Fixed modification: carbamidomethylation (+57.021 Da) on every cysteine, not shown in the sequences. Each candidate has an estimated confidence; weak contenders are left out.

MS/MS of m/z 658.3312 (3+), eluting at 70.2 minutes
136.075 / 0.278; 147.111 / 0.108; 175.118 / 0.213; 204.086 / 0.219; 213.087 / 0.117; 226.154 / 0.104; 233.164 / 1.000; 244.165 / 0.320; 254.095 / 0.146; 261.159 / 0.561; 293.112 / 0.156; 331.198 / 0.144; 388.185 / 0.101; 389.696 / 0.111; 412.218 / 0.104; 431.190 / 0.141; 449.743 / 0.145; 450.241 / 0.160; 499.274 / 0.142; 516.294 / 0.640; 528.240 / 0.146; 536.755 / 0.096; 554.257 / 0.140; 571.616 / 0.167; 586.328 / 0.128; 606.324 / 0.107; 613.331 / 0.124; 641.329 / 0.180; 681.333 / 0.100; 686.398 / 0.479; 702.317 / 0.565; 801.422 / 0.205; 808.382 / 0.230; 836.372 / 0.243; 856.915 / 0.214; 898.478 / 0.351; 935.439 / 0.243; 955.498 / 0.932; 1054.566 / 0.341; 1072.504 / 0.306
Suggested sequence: FLPPDAFIHVDDFQSPK
Posterior probability: 99%
Molecular formula: C94H133N21O26
Bond coverage: 10 of 16
Neutral mass: 1971.972 Da
Fragment assignments:
ion	m/z
y1	147.111
y2-H2O	226.154
a2	233.164
y2	244.165
b2	261.159
y3	331.198
PDAF internal	431.190
y9-NH3^2	528.240
y9^2	536.755
y15^3	571.616
y5	606.324
a6	613.331
b6	641.329
PDAFIH internal	681.333
y14^2	808.382
y7	836.372
y15^2	856.915
y8	935.439
y9	1072.504

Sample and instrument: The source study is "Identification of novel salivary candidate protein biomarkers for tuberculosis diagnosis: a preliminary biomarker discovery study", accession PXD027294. The sample originates from Homo sapiens. Sample details: material: saliva. Enzyme used for proteolysis: trypsin. Fragmentation by HCD; spectra measured on Q Exactive.